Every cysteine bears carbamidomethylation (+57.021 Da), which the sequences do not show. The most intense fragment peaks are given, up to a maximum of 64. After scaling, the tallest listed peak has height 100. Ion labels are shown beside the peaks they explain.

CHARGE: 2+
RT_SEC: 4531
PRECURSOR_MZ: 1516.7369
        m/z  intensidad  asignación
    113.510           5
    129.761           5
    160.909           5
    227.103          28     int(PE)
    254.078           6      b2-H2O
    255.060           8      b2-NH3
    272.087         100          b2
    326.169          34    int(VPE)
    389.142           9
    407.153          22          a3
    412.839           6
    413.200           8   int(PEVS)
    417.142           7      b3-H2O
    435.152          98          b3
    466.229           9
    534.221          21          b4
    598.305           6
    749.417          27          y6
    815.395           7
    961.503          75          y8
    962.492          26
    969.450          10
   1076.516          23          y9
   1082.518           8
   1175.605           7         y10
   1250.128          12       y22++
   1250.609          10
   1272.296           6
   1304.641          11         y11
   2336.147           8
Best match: (+42.01)-DNYVPEVSALDQEIIEVDPDTKEMLK (outside chance)
Observed mass: 3031.459 Da

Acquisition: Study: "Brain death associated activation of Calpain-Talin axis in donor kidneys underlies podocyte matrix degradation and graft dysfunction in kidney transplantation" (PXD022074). Sample origin: Homo sapiens. Recorded for this sample: run type: fraction series; material: kidney cortex biopsy, pooled; fraction: gel slice 21. The peptides result from digestion with trypsin. Tandem mass spectra were obtained on Q Exactive HF.